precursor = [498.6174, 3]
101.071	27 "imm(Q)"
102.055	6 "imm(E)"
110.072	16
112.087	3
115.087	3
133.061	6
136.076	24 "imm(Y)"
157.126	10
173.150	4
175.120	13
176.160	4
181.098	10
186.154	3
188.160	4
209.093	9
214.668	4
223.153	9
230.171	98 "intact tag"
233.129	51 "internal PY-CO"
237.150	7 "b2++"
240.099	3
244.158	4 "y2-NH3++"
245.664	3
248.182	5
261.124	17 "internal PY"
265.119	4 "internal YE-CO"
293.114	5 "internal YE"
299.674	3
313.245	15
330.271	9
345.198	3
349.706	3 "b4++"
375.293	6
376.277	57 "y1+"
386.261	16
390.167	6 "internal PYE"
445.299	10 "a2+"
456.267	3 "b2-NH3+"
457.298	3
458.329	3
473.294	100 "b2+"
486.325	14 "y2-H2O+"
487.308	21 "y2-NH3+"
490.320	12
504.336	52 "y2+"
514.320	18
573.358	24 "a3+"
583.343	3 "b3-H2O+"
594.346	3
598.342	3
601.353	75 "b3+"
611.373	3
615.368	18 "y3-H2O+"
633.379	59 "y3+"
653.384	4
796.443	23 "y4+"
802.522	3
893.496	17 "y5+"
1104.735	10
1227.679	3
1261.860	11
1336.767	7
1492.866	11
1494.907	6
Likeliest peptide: DK(tmt)QPYEQK(tmt)
Posterior probability: 99%
Chemical formula: C61[13C]8H110N14[15N]2O20 | Precursor mass error: +0.8 ppm | Share of listed intensity explained: 74% | Neutral mass: 1492.830 Da

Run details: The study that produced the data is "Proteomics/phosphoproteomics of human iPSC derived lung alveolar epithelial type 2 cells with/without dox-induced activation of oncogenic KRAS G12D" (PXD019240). Source organism: Homo sapiens. Enzyme: trypsin. The mass spectrometer used for acquisition was Q Exactive HF-X. Charge deconvolution was applied to those fragments whose charge was readable.